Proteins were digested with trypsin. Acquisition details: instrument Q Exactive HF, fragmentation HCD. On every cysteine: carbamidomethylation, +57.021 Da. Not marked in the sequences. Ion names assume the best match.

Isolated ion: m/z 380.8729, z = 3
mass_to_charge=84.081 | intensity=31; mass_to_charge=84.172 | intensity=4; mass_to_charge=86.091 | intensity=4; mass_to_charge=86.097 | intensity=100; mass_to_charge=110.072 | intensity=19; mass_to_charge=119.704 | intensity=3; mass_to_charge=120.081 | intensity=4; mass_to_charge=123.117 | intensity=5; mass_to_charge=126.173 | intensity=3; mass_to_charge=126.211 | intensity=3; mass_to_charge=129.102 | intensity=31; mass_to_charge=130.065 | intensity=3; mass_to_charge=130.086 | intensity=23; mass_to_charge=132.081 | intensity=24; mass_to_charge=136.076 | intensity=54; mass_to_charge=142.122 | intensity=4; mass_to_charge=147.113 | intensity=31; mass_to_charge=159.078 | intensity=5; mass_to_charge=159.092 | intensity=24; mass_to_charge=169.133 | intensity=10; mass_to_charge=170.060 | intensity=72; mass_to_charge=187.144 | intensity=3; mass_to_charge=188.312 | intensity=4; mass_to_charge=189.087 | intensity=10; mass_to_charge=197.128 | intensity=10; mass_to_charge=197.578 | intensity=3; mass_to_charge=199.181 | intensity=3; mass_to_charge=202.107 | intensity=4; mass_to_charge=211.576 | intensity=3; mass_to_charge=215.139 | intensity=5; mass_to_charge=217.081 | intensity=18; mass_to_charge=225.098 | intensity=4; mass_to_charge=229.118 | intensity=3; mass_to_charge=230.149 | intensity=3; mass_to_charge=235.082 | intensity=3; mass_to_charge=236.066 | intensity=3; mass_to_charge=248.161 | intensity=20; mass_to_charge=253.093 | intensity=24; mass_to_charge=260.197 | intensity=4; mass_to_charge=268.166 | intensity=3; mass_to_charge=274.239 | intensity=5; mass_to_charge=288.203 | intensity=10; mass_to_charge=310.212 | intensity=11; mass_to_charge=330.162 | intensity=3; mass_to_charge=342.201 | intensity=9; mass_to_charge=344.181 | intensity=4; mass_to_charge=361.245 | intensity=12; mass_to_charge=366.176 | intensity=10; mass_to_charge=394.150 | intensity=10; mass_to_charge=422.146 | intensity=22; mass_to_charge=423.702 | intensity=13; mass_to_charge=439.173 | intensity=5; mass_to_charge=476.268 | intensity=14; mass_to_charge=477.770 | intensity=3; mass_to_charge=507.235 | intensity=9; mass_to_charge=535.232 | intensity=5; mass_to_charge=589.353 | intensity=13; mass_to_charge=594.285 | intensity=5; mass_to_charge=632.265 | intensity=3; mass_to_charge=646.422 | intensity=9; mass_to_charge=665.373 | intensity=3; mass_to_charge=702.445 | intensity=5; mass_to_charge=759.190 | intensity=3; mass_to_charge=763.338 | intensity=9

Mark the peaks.
y1 +K = 147.113; y2 +T = 248.161; y3 +L = 361.245; y4 +D = 476.268; y5 +L = 589.353; y6 +L = 702.445; y8 2+ +DH = 477.770; b3 +WDH = 439.173; y1-H2O = 129.102; y1-NH3 = 130.086; y2-H2O = 230.149; internal-LLD = 342.201; internal-DHL = 366.176; imm K-NH3 = 84.081; imm L/I = 86.097; imm H = 110.072; imm W = 159.092

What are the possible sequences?
WDHLLDLTK
Conf.: near certain

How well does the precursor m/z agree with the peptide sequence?
Since the calculated m/z is 380.8731, the error works out to -0.6 ppm.

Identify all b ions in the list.
b3.

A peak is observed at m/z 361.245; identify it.
That's y3 at m/z 361.245, in other words the last 3 residues (LTK), charge 1+.

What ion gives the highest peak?
Assignment for m/z 86.097: imm L/I, i.e. the immonium ion of leucine or isoleucine.